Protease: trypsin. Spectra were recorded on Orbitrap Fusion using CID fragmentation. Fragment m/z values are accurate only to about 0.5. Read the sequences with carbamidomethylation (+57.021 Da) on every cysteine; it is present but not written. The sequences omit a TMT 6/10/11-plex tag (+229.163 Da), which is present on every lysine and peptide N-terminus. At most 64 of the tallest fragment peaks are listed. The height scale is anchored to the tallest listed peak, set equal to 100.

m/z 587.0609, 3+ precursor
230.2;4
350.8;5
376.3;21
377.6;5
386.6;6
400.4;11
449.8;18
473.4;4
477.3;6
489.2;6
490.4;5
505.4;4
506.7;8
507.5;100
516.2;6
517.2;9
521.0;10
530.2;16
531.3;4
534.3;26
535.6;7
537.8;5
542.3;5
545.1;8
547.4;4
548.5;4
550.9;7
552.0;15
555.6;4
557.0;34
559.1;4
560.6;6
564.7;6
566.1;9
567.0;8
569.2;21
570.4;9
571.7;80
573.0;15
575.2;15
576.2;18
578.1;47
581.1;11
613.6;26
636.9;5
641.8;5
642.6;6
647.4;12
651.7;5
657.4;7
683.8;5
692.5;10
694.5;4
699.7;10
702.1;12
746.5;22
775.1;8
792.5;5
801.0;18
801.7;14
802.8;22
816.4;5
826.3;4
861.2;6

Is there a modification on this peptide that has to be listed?
None.

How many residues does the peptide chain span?
The peptide has 10 residues.

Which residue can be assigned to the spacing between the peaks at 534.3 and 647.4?
The gap is 113.1, which matches leucine or isoleucine (L/I), residue mass 113.1.

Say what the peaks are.
507.5 is b(5)^2; 557.0 is b(6)^2; 613.6 is b(7)^2; 534.3 is y(3); 746.5 is y(5); 376.3 is y(1); 449.8 is b(4)^2; 530.2 is y(8)^2; 647.4 is y(4); 581.1 is prec-H2O^3; 400.4 is b(3)^2; 692.5 is b(9)^2; 477.3 is y(2)

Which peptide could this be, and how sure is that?
LKVVDVIGTK
Assignment confidence: secure

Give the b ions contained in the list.
b3, b4, b5, b6, b7 and b9.

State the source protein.
cAMP-dependent protein kinase type II-beta regulatory subunit (PRKAR2B, P31323), residues 286 to 295.

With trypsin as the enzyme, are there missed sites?
Uncut after K2; total 1.

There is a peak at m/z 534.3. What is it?
That's y(3) at m/z 534.3, in other words the last 3 residues (GTK), charge 1+.